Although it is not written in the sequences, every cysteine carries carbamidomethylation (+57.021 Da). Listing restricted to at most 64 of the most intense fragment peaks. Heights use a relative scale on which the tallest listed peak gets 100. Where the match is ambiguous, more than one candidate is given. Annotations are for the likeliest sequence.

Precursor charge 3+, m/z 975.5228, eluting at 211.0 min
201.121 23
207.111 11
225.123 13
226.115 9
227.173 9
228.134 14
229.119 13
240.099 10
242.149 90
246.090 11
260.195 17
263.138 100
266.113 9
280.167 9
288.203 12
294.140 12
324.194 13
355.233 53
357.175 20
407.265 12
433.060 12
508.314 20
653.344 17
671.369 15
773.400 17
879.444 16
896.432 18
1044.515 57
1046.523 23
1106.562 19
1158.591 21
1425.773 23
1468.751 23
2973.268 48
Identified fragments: 225.12 (b2-NH3), 228.13 (internal IGG), 242.15 (b2), 246.09 (internal GGM), 260.20 (y2), 355.23 (b3), 357.18 (internal NEL), 407.27 (y3), 508.31 (y4), 671.37 (y5), 1044.52 (y10), 1106.56 (y20-NH3++)
Sequences that fit:
- IQLINNM(+15.99)LDKVNELIIGGGMAYTFLK (very likely, 90%)
Formula: C132H218N32O38S2
Monoisotopic mass: 2923.5551 Da
Error: -2.9 ppm
Intensity explained: 43%
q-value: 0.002
Order taken from the database: I1-Q2, I4-I16, G17-A21, L25-K26

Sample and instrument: Species of origin: Schistosoma mansoni. Recorded for this sample: material: male head; time: adult, 45 days after mouse infection; sex: male. Protease used: trypsin.